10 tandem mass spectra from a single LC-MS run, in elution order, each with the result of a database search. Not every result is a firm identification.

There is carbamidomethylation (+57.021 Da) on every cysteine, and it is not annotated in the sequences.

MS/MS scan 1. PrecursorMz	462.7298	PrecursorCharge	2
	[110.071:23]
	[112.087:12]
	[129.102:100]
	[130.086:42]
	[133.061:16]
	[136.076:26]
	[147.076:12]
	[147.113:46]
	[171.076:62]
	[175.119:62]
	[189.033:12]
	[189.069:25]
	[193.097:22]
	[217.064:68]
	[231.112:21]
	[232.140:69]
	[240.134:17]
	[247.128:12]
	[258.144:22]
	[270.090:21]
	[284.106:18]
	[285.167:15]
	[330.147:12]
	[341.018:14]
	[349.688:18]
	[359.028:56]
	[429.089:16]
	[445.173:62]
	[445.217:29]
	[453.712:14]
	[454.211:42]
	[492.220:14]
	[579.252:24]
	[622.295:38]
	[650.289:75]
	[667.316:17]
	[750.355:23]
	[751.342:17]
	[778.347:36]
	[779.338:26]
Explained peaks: no assignments
Putative peptide: unassigned
Measured neutral mass: 923.445 Da

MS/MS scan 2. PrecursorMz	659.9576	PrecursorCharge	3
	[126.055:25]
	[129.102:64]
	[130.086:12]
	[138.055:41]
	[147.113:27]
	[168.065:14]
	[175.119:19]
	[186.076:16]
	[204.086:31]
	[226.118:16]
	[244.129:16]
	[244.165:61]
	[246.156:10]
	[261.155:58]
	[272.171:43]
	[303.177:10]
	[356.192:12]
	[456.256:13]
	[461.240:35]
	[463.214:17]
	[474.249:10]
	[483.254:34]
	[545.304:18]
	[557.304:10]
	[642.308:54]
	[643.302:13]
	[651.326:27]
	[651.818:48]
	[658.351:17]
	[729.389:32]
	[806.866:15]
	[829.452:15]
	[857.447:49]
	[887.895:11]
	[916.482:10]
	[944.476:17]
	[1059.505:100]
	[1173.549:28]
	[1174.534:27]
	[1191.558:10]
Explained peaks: no assignments
Putative peptide: no reliable match
Measured neutral mass: 1976.851 Da
Several fragments fit a peptide of similar m/z: RAVETTAQSDNK (2+), giving 147.113: y1; 261.155: y2; 456.256: b4; 463.214: y4; 557.304: b5; 658.351: b6; 729.389: b7; 857.447: b8; 944.476: b9; 1059.505: b10; 1173.549: b11

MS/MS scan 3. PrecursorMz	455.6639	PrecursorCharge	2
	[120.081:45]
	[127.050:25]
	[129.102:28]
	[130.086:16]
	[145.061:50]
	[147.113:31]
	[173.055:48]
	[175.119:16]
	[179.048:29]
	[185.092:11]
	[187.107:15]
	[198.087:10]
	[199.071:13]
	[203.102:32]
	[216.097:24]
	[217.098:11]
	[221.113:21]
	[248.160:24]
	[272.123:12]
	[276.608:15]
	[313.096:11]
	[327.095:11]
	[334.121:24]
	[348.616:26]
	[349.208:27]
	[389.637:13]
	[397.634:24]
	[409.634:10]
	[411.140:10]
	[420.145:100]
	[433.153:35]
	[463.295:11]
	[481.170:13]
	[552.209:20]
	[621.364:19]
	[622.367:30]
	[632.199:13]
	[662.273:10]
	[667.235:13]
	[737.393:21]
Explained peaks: 175.119: y1 +R; 552.209: y4 +DDM[+15.9949]; 276.608: y4(2+); 667.235: y5 +D; 334.121: y5(2+); 389.637: y6-18(2+); 216.097: a2
Putative peptide: NEDDDM[+15.9949]R
Reliability: unlikely
Measured neutral mass: 909.313 Da

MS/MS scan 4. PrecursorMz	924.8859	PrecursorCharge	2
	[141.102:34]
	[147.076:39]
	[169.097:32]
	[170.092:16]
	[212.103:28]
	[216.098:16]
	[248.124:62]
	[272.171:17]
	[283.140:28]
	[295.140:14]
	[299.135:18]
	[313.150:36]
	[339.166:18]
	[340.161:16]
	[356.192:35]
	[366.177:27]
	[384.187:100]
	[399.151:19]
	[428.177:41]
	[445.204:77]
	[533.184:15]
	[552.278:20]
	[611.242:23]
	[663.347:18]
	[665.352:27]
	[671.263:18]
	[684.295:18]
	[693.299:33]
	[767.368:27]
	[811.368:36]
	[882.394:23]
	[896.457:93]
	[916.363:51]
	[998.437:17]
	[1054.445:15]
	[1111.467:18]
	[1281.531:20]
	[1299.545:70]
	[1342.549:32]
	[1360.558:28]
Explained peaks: no assignments
Putative peptide: not identified
Measured neutral mass: 1847.757 Da

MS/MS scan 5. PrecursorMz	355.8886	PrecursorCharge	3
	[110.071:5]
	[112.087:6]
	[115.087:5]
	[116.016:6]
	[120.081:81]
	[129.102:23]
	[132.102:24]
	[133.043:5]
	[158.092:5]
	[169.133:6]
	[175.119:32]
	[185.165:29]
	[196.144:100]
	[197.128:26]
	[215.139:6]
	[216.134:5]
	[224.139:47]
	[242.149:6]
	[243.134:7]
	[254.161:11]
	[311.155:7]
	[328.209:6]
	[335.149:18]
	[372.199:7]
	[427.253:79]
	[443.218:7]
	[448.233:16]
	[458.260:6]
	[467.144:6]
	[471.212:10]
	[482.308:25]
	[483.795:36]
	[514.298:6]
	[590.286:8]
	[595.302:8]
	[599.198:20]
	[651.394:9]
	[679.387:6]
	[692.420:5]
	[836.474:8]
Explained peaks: 175.119: y1 +R; 482.308: y4 +PPL; 427.253: y8(2+); 483.795: y9(2+) +I; 158.092: y1-17; 692.420: y6-17; 836.474: y8-17; 185.165: a2; 372.199: int GSAR; 112.087: immonium R-17
Putative peptide: VIGSARPPLR
Reliability: probable
PTMs: none
Mass error: -1.4 ppm
Explained intensity: 32%
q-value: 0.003
Organism: Bos taurus
Measured neutral mass: 1064.644 Da
Order taken from the database: G3-R6, P7-L9

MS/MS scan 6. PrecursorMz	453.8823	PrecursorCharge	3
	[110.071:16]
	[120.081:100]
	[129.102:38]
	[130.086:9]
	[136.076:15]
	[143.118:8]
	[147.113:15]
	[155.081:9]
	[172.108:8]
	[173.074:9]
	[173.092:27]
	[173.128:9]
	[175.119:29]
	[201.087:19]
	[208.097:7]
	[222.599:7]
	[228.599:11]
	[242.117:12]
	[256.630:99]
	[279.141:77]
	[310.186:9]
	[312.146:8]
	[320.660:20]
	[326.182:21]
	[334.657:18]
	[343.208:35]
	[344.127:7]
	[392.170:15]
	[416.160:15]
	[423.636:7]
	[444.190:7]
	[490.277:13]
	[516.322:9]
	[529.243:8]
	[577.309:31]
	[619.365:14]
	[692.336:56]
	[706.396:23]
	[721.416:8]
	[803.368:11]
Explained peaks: no assignments
Putative peptide: no reliable match
Measured neutral mass: 1358.625 Da

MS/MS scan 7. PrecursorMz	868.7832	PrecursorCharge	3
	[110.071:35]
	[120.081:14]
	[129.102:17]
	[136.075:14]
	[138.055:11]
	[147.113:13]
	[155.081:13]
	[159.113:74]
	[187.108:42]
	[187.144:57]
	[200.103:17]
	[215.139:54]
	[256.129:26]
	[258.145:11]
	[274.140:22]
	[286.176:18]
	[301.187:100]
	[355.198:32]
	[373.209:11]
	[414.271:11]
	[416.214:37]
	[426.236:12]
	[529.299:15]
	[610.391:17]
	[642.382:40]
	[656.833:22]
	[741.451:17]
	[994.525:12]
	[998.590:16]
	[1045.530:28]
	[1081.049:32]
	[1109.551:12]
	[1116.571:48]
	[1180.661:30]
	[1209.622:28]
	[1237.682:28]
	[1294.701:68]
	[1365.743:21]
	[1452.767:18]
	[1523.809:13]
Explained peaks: no assignments
Putative peptide: no peptide assigned
Measured neutral mass: 2603.328 Da
Several fragments fit a peptide of similar m/z: TLASAGGPDNLVLLDPGK (2+), giving 147.113: y1; 215.139: b2; 286.176: b3; 301.187: y3; 373.209: b4; 416.214: y4; 529.299: y5; 642.382: y6; 741.451: y7; 1180.661: y11; 1237.682: y12; 1294.701: y13; 1365.743: y14; 1452.767: y15; 1523.809: y16

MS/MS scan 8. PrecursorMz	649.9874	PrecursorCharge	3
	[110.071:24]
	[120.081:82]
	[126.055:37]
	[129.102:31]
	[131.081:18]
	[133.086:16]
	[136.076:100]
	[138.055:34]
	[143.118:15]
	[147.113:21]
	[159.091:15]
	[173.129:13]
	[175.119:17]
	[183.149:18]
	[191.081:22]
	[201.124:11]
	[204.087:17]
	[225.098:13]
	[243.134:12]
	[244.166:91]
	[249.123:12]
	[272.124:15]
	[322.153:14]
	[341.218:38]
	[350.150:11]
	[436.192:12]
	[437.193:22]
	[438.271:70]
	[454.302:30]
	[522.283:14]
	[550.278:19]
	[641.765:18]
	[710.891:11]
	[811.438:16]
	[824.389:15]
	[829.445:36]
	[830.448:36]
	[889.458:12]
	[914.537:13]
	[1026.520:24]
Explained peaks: 147.113: y1 +K; 244.166: y2 +P; 341.218: y3 +P; 438.271: y4 +P; 129.102: y1-18; 824.389: b7-18; 173.129: int LS-28; 201.124: int LS; 225.098: int SH; 110.071: immonium H; 120.081: immonium F; 136.076: immonium Y
Putative peptide: EDLLSHFYETGAFPPPK
Reliability: likely
Measured neutral mass: 1946.940 Da

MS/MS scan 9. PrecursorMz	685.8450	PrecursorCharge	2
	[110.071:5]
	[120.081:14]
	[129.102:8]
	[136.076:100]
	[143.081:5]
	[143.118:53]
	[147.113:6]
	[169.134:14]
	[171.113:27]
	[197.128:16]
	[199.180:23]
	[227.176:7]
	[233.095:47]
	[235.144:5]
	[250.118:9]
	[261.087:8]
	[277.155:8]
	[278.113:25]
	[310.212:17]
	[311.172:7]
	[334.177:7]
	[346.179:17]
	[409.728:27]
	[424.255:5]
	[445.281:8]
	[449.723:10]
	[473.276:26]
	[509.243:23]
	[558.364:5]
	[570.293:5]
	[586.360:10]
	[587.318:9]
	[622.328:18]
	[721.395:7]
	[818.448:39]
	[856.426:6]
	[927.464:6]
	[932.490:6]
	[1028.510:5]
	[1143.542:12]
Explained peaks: no assignments
Putative peptide: unknown
Measured neutral mass: 1369.675 Da

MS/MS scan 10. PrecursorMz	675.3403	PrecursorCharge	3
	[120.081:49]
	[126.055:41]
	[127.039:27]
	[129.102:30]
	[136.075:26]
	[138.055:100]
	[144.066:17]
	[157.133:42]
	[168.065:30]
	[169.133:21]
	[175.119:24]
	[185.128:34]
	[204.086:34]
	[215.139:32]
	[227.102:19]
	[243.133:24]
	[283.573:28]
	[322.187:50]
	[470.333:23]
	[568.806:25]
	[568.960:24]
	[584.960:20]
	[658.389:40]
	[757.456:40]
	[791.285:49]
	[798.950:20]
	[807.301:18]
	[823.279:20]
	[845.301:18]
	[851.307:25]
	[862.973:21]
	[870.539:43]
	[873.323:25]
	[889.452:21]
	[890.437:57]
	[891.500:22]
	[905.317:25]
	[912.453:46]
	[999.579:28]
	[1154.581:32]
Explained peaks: no assignments
Putative peptide: unknown
Measured neutral mass: 2022.999 Da

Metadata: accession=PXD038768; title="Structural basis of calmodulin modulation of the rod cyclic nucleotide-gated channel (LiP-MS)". Species: Bos taurus. Rod outer segments in LiP buffer, calmodulin titration, 5 min proteinase K or water, boiled, deoxycholate, TCEP/iodoacetamide, trypsin/Lys-C, C18 cleanup; Easy-nLC 1200 C18 120 min gradient, Orbitrap Exploris 480, 41-window DIA; pooled DDA for library. Experimental condition: material: rod outer segment membranes. enzyme=trypsin. Fragmentation: HCD; instrument: Orbitrap Exploris 480.